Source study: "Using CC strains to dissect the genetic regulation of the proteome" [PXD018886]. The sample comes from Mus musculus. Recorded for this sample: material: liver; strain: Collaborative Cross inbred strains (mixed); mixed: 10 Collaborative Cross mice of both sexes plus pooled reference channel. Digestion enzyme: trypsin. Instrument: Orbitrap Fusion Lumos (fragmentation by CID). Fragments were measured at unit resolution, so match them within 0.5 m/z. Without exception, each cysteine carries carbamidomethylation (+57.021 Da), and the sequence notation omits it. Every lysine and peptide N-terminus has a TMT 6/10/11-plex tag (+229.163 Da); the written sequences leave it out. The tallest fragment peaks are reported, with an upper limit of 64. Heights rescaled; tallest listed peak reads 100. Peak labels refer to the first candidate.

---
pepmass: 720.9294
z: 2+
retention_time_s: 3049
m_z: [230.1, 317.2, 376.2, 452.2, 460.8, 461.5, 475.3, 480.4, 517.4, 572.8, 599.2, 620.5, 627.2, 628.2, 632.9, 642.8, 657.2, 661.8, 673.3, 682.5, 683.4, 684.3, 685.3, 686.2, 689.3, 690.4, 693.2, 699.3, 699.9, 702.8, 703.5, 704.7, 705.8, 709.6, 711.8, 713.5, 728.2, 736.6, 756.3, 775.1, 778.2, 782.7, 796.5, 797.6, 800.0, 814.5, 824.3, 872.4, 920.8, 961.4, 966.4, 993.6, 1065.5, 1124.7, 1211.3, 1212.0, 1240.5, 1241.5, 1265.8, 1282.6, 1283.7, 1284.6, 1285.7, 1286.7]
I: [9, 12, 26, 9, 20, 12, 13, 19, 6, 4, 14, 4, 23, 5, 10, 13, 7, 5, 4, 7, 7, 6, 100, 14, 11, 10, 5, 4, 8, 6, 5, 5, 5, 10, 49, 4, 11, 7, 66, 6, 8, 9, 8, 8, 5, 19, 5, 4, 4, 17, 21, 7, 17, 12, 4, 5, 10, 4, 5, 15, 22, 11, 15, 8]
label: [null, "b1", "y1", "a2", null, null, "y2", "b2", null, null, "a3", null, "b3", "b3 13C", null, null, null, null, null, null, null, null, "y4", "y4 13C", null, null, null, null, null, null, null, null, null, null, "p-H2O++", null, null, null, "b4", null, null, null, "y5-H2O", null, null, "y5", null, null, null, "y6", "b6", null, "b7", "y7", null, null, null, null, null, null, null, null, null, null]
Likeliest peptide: SYFEPLVK (confident, 99%)
Modifications: only the fixed ones
Elemental formula: C64[13C]8H111N11[15N]2O17
Precursor error: +0.9 ppm
Cleavages seen: 6 of 7
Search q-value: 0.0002
Source protein: Protein MCM10 homolog (Mcm10, Q0VBD2)
Position in protein: 765-772
Species: Mus musculus